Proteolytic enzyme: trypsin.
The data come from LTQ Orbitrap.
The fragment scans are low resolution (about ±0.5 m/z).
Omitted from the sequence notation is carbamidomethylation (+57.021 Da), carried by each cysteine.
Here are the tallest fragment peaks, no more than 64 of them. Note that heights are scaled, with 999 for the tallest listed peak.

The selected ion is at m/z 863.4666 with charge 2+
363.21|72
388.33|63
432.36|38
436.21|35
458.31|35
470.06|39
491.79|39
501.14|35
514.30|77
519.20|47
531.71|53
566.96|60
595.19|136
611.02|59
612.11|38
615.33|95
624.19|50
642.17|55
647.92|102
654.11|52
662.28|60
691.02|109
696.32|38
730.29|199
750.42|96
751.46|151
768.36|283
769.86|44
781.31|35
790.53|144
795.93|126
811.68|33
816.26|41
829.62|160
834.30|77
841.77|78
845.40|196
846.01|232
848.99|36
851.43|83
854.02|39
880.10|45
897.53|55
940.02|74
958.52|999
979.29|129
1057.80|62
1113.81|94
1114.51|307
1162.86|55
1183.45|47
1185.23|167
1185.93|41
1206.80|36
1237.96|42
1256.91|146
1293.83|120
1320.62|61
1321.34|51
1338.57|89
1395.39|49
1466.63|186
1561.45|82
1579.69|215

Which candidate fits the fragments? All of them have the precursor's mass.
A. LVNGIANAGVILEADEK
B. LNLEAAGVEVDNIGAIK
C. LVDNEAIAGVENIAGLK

LNLEAAGVEVDNIGAIK, listed as B. Series b and y, matched ions: 3 for A, 18 for B and 7 for C.

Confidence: confident, 99%
Marked peaks: 470.06 b4, 501.14 y5, 595.19 b6-NH3, 615.33 y6, 730.29 y7, 768.36 b8, 958.52 y9, 1114.51 y11, 1320.62 b13-H2O, 1338.57 b13, 1466.63 b15, 1579.69 b16